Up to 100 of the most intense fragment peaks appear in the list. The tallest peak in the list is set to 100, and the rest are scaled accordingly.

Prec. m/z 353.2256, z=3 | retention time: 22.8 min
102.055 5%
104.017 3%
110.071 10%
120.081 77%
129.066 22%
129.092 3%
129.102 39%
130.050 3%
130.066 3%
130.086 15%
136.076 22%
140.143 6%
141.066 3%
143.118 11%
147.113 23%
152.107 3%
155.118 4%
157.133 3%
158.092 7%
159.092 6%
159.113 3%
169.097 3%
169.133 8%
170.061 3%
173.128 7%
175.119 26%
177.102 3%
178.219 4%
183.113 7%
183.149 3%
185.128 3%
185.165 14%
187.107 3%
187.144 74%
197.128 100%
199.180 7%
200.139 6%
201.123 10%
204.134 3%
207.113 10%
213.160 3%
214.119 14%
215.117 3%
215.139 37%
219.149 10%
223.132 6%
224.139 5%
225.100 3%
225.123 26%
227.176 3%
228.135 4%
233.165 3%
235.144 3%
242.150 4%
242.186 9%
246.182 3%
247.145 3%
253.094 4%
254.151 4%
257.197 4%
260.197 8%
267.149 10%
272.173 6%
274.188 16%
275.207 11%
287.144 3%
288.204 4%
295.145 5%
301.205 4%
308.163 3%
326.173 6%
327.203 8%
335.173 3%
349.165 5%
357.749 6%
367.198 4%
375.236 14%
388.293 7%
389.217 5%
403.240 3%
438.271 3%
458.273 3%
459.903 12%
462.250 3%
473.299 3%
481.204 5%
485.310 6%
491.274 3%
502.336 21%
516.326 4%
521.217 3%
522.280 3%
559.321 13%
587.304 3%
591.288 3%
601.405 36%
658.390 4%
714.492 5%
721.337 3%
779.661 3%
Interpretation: EITLVNLKK
Match confidence: confident
Chemical formula: C48H88N12O14
Calculated monoisotopic mass: 1056.6543 Da
Mass error: +0.6 ppm
Share of listed intensity explained: 26%
Bond coverage: 6 of 8
From protein: Tyrosine-protein phosphatase non-receptor type 13 (PTPN13, Q12923)
Residues: 1090-1098
Organism: Homo sapiens
Measured neutral mass: 1056.655 Da
Fragment annotation: 102.055 -> a(1) | 129.102 -> y(1)-H2O | 130.086 -> y(1)-NH3 | 147.113 -> y(1) | 215.139 -> a(2) | 225.123 -> b(2)-H2O | 257.197 -> y(2)-H2O | 275.207 -> y(2) | 301.205 -> y(5)^2 | 326.173 -> b(3)-H2O | 327.203 -> internal LVN | 357.749 -> y(6)^2 | 388.293 -> y(3) | 485.310 -> y(4)-NH3 | 502.336 -> y(4) | 601.405 -> y(5) | 714.492 -> y(6)

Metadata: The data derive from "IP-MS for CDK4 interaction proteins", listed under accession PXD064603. Sample species: Homo sapiens. Cleavage enzyme: trypsin. Spectra from Orbitrap Fusion Lumos, fragmentation method HCD.